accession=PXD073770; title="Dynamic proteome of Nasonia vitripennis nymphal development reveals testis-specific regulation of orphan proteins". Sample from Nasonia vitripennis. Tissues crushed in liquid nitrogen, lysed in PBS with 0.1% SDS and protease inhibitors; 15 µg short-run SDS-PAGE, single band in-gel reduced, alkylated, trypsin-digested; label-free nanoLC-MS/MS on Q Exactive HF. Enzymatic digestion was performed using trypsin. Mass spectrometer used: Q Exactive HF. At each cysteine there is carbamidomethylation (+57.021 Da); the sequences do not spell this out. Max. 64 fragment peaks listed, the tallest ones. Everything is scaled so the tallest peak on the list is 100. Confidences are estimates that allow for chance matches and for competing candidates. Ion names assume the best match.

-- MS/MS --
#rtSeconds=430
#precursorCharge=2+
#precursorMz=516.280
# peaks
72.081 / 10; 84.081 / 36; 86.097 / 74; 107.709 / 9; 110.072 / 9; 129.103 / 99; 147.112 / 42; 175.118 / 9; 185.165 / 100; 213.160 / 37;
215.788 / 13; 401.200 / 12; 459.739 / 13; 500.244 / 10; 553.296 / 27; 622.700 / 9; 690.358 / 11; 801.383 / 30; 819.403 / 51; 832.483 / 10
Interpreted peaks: 147.112 = y1 +K | 553.296 = y4 +YKD | 690.358 = y5 +H | 819.403 = y6 +E | 459.739 = y7²⁺ +V | 213.160 = b2 +IV | 129.103 = y1-H2O | 801.383 = y6-H2O | 401.200 = y6-H2O²⁺ | 185.165 = a2 | 72.081 = V immonium | 84.081 = K-NH3 immonium | 86.097 = L/I immonium | 110.072 = H immonium
Top hit: IVEHYKDK
P(correct): 99%
Modifications: none
Calculated monoisotopic mass: 1030.5447 Da
Bonds covered: 5 of 7
Source protein: Uncharacterized protein (A0A7M7QNT7)
Residues: 158-165
Taxon: Nasonia vitripennis
Observed mass: 1030.545 Da
Order not fixed by the main ion series: Y5-D7